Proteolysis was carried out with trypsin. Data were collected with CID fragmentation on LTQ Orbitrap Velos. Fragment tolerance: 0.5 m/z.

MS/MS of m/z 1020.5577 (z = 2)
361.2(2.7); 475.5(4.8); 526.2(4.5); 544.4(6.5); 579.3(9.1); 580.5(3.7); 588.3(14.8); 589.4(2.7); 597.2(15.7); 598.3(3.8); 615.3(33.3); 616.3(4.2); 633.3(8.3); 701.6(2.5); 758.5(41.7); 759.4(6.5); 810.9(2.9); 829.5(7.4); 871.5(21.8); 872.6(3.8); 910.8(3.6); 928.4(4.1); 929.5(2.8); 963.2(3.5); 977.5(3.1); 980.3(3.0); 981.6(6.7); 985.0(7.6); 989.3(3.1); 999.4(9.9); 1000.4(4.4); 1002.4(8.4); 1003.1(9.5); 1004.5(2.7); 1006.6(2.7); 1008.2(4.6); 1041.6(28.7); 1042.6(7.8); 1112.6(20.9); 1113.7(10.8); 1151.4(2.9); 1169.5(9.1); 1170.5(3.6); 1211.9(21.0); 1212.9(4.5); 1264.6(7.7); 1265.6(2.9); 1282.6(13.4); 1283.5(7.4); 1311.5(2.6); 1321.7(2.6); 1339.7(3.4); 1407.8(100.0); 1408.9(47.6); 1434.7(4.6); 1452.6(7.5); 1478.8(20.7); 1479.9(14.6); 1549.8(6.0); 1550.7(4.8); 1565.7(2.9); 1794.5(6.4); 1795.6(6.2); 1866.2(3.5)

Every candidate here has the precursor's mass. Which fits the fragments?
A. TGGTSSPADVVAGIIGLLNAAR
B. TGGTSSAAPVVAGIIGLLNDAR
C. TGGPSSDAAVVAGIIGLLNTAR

B, that is, TGGTSSAAPVVAGIIGLLNDAR.

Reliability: 99%
Ion assignments: 361.2 = y3 | 475.5 = y4 | 544.4 = b7-H2O | 588.3 = y5 | 589.4 = y5 M+1 | 615.3 = b8-H2O | 616.3 = b8-H2O M+1 | 633.3 = b8 | 701.6 = y6 | 758.5 = y7 | 759.4 = y7 M+1 | 829.5 = b10 | 871.5 = y8 | 872.6 = y8 M+1 | 928.4 = b11 | 929.5 = b11 M+1 | 981.6 = b12-H2O | 999.4 = b12 | 1000.4 = b12 M+1 | 1041.6 = y10 | 1042.6 = y10 M+1 | 1112.6 = y11 | 1113.7 = y11 M+1 | 1169.5 = b14 | 1170.5 = b14 M+1 | 1211.9 = y12 | 1212.9 = y12 M+1 | 1264.6 = b15-H2O | 1265.6 = b15-H2O M+1 | 1282.6 = b15 | 1283.5 = b15 M+1 | 1321.7 = b16-H2O | 1339.7 = b16 | 1407.8 = y14 | 1408.9 = y14 M+1 | 1434.7 = b17-H2O | 1478.8 = y15 | 1479.9 = y15 M+1 | 1549.8 = y16 | 1550.7 = y16 M+1 | 1866.2 = b21